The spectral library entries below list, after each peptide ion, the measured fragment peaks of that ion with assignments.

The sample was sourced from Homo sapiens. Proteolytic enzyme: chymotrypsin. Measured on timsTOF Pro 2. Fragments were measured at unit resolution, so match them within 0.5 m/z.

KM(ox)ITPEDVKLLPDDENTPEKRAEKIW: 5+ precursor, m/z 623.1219
328.15	16	?
386.25	12	?
389.26	14	b3
452.28	13	?
458.27	14	?
468.36	12	?
476.81	29	?
490.30	47	b4
491.30	14	b4 13C
495.27	12	?
509.26	13	?
520.80	17	?
577.34	22	?
577.84	15	?
578.85	100	y9^2+
579.35	97	?
579.86	14	?
584.85	12	?
586.34	30	b10^2+
587.34	18	?
604.31	20	?
609.99	33	y15^3+
610.32	23	?
610.54	16	?
610.66	22	?
616.54	22	?
616.75	12	?
619.55	15	?
619.74	15	?
629.37	23	y5-17 or y10^2+
629.87	14	?
635.65	12	?
642.89	43	b11^2+
643.38	34	?
643.89	13	?
652.36	17	?
678.37	16	?
682.39	21	?
686.39	18	?
686.89	48	?
687.39	16	?
716.39	22	b6
728.64	13	?
748.92	25	b13^2+
749.42	21	?
749.92	20	?
750.90	23	?
757.44	11	?
758.38	13	?
767.41	14	?
806.43	45	b14^2+
806.93	40	?
807.43	31	?
808.41	16	?
814.40	11	b7-17
831.40	14	b7
832.40	17	?
839.47	21	?
857.41	15	?
857.90	13	?
870.94	14	b15^2+
871.45	33	?
905.95	16	?
928.46	15	?
Certainty: firm

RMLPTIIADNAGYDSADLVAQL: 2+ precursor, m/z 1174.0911
260.19	14	y2 or a2
331.23	24	y3
387.22	10	?
390.20	10	?
401.27	30	b3
425.30	10	?
430.29	16	y4
497.29	21	?
515.31	15	?
543.37	32	y5
599.35	19	b5
655.36	9	?
658.40	30	y6
712.43	33	b6
713.43	11	b6 13C
726.40	10	?
766.88	13	?
825.50	52	b7
826.51	20	b7 13C
850.96	11	?
871.42	10	?
895.51	13	?
896.52	14	b8
898.53	11	?
901.40	18	?
902.94	39	b17^2+
903.43	21	?
931.48	10	y9
945.47	17	?
951.48	12	?
959.47	26	?
959.97	35	b18^2+
960.97	19	?
962.38	10	?
995.50	10	?
995.52	15	?
1008.99	78	?
1009.50	100	b19^2+
1010.00	73	?
1010.50	20	?
1036.02	10	?
1044.51	27	?
1045.02	32	b20^2+
1045.51	18	?
1046.02	13	?
1051.43	23	?
1052.01	14	?
1086.87	11	?
1094.52	15	y10
1095.03	10	?
1100.03	10	?
1101.53	20	?
1108.54	69	?
1109.05	44	b21^2+
1109.54	43	?
1110.06	13	?
1110.54	13	?
1152.06	10	?
1152.53	11	?
1165.57	15	?
1166.08	28	?
1166.57	14	?
1176.59	12	?
1196.64	19	b11
Certainty: good

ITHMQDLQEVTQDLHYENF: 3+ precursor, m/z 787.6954
280.16	23	y2
407.24	11	?
484.26	27	b8^2+
535.79	10	?
540.26	12	?
543.28	11	?
548.78	100	b9^2+
549.28	25	?
550.28	14	?
575.27	11	?
583.78	11	y9^2+
589.80	11	?
598.32	18	b10^2+
598.82	30	?
615.36	11	?
639.83	11	b11-18^2+
648.84	65	b11^2+
649.33	21	?
654.03	11	?
657.31	11	?
694.72	16	?
695.00	12	?
720.27	28	?
733.01	32	b18^3+
733.36	11	?
733.68	13	?
744.07	12	?
748.07	16	?
761.59	11	?
767.37	10	?
774.71	12	?
775.70	12	?
777.05	24	?
782.72	17	?
783.74	11	?
784.89	17	?
789.72	12	?
789.90	17	?
806.37	11	?
822.39	30	y6
839.40	18	b7
886.43	12	b15-18^2+
937.40	12	y7
938.41	11	?
955.03	12	?
1002.41	17	?
1038.43	11	?
1041.47	40	b17^2+
1041.50	15	?
1041.97	20	?
1041.99	17	?
1042.48	26	?
1042.98	15	?
1045.52	12	?
1096.49	24	b9
1097.49	17	b9 13C
1098.48	29	?
1098.50	20	?
1098.99	62	b18^2+
1099.48	79	?
1099.98	58	?
1100.98	11	?
1108.00	10	?
1166.49	24	y9
Certainty: firm

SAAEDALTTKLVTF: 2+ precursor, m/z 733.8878
230.14	24	b3
267.17	45	y2
269.13	10	?
295.20	23	?
332.20	10	?
359.19	29	b4
387.18	12	?
403.20	30	?
474.21	23	b5
488.76	10	?
494.78	29	b10^2+
497.29	11	y9^2+
501.26	51	?
501.77	15	?
502.26	12	?
516.28	35	?
517.26	23	?
527.24	20	b6-18
527.82	12	?
536.78	100	?
536.80	10	?
537.28	26	?
537.78	33	?
543.37	20	?
545.25	41	b6
551.32	43	b11^2+
551.82	11	?
582.85	10	?
594.82	13	?
600.85	14	b12^2+
601.35	17	?
607.40	26	y5
612.32	11	?
628.42	10	?
644.42	12	?
651.37	28	b13^2+
651.87	14	?
652.37	27	?
658.33	30	b7
690.44	11	y6-18 or y13^2+
708.44	31	y6
716.39	26	?
725.40	37	?
809.49	67	y7
810.48	18	y7 13C
842.40	11	b9-18
843.39	15	?
902.40	92	?
903.40	36	?
904.40	11	?
922.56	32	y8
923.56	22	y8 13C
988.49	15	b10
1001.45	28	?
1072.48	73	?
1073.49	41	?
1074.49	12	?
1101.55	15	?
1101.57	20	b11
1171.54	23	?
1172.55	31	?
1200.62	54	b12
1201.62	27	b12 13C
1202.62	25	?
Certainty: firm